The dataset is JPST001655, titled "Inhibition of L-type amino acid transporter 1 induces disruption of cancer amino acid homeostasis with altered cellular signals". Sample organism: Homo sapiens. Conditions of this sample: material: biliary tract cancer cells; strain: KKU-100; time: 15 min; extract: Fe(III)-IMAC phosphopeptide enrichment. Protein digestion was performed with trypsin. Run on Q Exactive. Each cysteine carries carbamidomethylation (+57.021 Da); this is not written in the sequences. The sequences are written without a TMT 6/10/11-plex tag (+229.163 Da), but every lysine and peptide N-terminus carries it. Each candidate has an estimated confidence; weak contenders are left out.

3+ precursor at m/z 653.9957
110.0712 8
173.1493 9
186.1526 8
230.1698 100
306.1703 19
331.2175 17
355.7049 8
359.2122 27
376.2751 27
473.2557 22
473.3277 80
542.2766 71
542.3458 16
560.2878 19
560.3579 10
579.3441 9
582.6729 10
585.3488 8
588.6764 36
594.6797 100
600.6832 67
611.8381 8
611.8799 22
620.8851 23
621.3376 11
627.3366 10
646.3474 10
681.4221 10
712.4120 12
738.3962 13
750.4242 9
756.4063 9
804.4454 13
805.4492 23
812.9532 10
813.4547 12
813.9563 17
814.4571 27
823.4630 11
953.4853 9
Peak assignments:
230.1698: whole tag
473.3277: y(2)
542.2766: b(3)-H2O
359.2122: b(1)
376.2751: y(1)
473.2557: b(2)
560.2878: b(3)
331.2175: a(1)
542.3458: y(3)-H3PO4
738.3962: b(5)-H2O
621.3376: precursor-H3PO4+++
756.4063: b(5)
953.4853: b(7)-H3PO4
611.8381: b(9)-H3PO4++
Assignment: ENSPVQS[Phospho]IRS[Phospho]PK - more likely than not; alternatively ENS[Phospho]PVQSIRS[Phospho]PK - less likely
Source protein: Treslin (TICRR, Q7Z2Z1)
Protein positions: 1055-1066
Observed mass: 1958.965 Da